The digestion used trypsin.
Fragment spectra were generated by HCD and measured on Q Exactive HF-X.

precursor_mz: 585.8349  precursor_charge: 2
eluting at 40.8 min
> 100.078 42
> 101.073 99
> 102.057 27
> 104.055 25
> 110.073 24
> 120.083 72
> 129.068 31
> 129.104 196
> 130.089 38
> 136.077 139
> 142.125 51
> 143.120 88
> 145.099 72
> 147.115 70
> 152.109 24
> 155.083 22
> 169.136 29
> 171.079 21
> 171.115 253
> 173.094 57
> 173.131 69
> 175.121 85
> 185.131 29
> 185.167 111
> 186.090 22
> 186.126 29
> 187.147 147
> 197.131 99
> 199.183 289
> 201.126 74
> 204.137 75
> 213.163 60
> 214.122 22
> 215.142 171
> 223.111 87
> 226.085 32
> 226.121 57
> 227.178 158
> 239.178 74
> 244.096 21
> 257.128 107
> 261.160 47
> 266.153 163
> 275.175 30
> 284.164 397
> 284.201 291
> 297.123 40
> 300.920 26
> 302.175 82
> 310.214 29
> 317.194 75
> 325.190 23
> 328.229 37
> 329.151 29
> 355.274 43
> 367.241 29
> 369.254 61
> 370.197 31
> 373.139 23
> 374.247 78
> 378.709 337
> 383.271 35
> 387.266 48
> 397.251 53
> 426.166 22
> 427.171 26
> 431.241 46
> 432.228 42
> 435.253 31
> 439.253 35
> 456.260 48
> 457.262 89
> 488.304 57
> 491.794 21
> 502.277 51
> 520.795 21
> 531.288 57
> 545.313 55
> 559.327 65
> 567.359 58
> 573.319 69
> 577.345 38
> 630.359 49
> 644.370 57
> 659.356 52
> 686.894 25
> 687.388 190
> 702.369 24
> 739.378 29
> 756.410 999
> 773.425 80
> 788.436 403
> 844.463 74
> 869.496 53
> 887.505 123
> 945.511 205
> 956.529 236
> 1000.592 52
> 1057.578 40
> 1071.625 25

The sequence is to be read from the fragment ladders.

Precursor m/z 585.8349, charge 2+, neutral mass 1169.655 Da.

y series (read from the C-terminus; start 19.018, water plus a proton):
y1 175.121: +156.103 = R
y3 317.194: +142.073 = tentatively A + A
y4 432.228: +115.034 = D
y6 659.356: +227.128 = perhaps A + R, or L/I + N, or Q + V (order unknown)
y7 756.410: +97.054 = P
y8 869.496: +113.086 = L/I
y9 956.529: +87.033 = S
y10 1057.578: +101.049 = T
MH+ exceeds the last y ion by 113.08, corresponding to L/I

b fragments, read from the N-terminus, starting with one proton (1.007):
b2 215.142: +214.135 = perhaps L/I + T (order unknown)
b3 302.175: +87.033 = S

So far the sequence reads LTSLP<227.128>D<142.073>R, with masses in place of the unread parts. Each L may be isoleucine.

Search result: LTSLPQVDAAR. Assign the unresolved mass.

227.128 Da is QV, whose residues add up to 227.127.
142.073 Da is AA, whose residues add up to 142.074.
The peptide's calculated mass is 1169.640 Da.

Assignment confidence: confident
Annotation:
101.073 → immonium Q
175.121 → y1
187.147 → a2
197.131 → b2-H2O
215.142 → b2
266.153 → y5++
284.164 → b3-H2O
302.175 → b3
317.194 → y3
325.190 → int PQV
370.197 → y7-NH3++
378.709 → y7++
397.251 → b4-H2O
432.228 → y4
435.253 → y8++
659.356 → y6
739.378 → y7-NH3
756.410 → y7
869.496 → y8
956.529 → y9
1057.578 → y10
Probably mixed in: VALVTGAGQGIGK (2+, m/z 585.85): y1 147.115, b2 171.115, y2 204.137, b3 284.201, y4 374.247, b4 383.271, y6 559.327, y8 687.388, y9 788.436, y10 887.505, y11 1000.592, y12 1071.625